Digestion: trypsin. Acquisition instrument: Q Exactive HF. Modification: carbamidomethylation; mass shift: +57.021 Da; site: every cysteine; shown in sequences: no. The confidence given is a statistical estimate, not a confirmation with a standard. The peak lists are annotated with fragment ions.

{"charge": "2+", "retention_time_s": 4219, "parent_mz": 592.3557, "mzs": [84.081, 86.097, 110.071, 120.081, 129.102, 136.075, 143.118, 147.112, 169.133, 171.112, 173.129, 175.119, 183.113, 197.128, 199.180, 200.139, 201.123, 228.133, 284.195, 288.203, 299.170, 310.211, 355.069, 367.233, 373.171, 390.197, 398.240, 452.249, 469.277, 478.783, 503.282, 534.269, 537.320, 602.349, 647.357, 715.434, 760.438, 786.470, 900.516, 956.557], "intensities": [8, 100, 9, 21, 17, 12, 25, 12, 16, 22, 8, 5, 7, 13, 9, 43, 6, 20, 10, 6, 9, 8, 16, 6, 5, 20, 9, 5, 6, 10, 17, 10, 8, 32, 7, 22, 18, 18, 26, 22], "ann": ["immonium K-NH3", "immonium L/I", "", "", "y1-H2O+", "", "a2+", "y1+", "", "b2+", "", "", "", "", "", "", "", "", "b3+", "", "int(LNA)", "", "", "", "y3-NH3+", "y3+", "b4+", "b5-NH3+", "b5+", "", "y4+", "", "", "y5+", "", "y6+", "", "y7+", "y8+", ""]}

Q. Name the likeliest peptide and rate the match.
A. GLLNAIVINEK
Estimated confidence: 0.99
Likely interfering peptide: NIPVLILCNK [z=2] - b2+ 228.133, y4+ 534.269, y5+ 647.357, y6+ 760.438, y8+ 956.557